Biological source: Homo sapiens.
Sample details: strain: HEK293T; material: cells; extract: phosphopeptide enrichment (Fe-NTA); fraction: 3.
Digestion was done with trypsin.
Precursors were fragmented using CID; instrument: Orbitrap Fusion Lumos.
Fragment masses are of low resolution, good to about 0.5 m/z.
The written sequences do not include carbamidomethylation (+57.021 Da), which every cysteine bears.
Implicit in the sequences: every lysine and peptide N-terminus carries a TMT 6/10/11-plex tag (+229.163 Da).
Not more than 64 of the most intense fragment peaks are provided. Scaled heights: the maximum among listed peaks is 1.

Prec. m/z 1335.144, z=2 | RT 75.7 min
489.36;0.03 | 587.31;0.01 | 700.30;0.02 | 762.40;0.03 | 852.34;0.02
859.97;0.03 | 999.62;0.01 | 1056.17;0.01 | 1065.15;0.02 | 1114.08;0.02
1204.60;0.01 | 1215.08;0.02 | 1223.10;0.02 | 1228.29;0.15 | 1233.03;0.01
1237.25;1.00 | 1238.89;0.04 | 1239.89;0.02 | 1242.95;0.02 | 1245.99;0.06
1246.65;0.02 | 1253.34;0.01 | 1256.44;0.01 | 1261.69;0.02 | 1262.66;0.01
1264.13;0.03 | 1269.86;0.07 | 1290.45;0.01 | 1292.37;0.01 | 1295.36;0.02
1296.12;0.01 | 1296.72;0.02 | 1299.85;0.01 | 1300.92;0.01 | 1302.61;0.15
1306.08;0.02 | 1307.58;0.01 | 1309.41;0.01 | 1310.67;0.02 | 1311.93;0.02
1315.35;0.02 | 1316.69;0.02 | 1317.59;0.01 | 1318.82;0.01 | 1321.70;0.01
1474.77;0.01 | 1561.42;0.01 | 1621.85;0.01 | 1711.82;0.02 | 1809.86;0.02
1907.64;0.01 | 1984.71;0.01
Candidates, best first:
#1 DIEIS[Phospho]T[Phospho]EEEKDTGDLK, probability 85%
Modifications: phosphorylation on S5 and phosphorylation on T6
Chemical formula: C99[13C]12H186N21[15N]3O46P2
Intensity explained: 4%
Bond coverage: 2 of 15
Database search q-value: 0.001
Protein match: La-related protein 7 (LARP7, Q4G0J3)
Protein positions: 333-348
Organism: Homo sapiens
Measured neutral mass: 2668.273 Da
Order not fixed by the main ion series: D1-D11, T12-D14, L15-K16
Assignments: 489.36 y2; 762.40 y5; 1114.08 y15-H3PO4²⁺; 1809.86 b11-H3PO4